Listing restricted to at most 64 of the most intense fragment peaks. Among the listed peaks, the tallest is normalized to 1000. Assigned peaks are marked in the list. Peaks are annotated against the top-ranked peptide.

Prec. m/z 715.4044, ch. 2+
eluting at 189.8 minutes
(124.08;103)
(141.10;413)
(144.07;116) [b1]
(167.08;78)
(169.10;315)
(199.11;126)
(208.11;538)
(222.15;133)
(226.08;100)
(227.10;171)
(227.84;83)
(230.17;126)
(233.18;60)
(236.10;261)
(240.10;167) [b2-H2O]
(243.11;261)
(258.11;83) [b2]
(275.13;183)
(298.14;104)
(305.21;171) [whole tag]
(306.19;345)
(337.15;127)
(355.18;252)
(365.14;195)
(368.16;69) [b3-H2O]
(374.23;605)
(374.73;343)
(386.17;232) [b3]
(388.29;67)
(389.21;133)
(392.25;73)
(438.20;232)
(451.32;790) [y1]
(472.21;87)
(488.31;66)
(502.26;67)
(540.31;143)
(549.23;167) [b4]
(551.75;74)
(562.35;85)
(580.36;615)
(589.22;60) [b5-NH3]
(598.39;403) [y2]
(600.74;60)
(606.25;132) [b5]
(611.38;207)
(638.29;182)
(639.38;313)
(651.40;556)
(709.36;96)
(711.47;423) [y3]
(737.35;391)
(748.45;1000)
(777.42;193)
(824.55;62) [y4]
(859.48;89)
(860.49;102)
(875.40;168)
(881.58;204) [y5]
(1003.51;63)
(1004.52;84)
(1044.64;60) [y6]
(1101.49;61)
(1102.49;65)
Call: (+42.01)-TNQYGILFK(+304.21)
Probability: 99%
Modified residues: acetylation on the N-terminus and a TMTpro tag on K9 | Molecular formula: C61[13C]7H105N13[15N]2O18 | Precursor mass error: +0.3 ppm | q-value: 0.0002 | Protein's organism: Homo sapiens | Observed mass: 1428.794 Da

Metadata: The biological source of the sample is Homo sapiens. Sample conditions: method: TMTpro 18-plex, Orbitrap HCD MS2. Proteolytic enzyme: trypsin. Fragment ions were generated by HCD.